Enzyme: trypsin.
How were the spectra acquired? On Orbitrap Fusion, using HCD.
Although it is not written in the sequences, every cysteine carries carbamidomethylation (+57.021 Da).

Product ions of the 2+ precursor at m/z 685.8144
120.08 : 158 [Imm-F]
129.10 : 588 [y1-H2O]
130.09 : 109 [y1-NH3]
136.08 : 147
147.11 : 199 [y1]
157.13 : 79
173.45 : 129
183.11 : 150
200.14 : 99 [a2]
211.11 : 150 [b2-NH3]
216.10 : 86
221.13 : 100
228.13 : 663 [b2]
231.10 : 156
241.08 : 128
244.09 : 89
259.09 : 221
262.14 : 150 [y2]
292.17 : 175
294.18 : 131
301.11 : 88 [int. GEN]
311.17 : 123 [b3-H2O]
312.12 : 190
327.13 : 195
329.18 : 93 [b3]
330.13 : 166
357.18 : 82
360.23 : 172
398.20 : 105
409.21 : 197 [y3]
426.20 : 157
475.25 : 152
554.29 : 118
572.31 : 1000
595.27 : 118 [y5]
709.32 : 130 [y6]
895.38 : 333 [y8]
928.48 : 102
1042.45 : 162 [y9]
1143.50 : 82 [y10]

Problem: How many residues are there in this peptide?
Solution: Residue count: 12.

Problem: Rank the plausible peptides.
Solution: INTFGENGEFDK
Estimated probability: 99%
Runners-up: none

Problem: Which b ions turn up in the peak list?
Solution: b2 and b3.

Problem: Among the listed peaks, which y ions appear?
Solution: y1, y2, y3, y5, y6, y8, y9 and y10.

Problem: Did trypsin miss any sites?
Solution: No, none.